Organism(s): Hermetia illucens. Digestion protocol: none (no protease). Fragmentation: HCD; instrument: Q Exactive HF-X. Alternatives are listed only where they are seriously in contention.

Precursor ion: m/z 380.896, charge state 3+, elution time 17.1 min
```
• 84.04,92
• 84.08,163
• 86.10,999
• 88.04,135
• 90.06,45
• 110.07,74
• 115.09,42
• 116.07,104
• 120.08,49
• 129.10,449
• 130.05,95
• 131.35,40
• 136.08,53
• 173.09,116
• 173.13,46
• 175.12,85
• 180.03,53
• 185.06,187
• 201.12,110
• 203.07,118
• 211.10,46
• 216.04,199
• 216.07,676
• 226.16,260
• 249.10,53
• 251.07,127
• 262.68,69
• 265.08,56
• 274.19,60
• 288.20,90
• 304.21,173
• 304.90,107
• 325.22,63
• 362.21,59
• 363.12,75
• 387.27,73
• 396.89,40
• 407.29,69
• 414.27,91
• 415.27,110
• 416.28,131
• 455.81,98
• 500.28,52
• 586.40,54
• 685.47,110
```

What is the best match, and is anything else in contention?
DDPKVAKVLR
Conf.: almost certain

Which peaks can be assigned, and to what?
175.12,y1
288.20,y2
387.27,y3
586.40,y5
685.47,y6
407.29,y7²⁺
455.81,y8²⁺
304.21,y8³⁺
88.04,a1
203.07,a2
325.22,PKV internal
84.08,imm K-NH3
86.10,imm L/I